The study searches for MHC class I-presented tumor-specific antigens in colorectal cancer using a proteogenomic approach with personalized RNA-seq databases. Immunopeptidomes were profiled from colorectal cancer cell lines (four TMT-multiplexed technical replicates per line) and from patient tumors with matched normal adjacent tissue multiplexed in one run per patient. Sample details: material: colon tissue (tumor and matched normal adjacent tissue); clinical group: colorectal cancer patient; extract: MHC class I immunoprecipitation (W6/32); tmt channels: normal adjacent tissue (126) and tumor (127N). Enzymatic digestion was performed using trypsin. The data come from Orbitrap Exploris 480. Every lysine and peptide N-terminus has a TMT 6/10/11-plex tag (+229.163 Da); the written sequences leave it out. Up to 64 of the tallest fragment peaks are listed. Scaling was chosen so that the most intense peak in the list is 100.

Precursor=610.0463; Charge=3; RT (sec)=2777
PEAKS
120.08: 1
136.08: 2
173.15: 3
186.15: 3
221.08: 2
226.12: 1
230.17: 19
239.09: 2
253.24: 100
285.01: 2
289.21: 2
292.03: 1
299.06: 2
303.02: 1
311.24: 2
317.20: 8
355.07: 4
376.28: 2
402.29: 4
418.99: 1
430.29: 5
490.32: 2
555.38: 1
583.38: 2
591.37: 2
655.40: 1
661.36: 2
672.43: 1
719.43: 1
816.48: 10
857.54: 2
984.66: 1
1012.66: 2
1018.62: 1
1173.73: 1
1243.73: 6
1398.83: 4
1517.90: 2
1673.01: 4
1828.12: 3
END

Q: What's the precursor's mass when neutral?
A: First m/z − 1.00728, then × 3: 1827.117 Da.

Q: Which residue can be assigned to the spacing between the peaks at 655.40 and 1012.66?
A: The gap amounts to 357.26; the matching residue is lysine (K) with a TMT 6/10/11-plex tag at residue mass 357.26.

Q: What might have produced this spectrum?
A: SIPQKPQTNK, almost certain, 99%

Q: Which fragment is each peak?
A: 230.17 whole tag, 816.48 y5, 317.20 b1, 430.29 b2, 402.29 a2, 1828.12 precursor, 591.37 y3, 583.38 internal PQK, 376.28 y1, 1012.66 b5, 289.21 a1, 490.32 y2, 984.66 a5, 1173.73 y6, 655.40 b4, 719.43 y4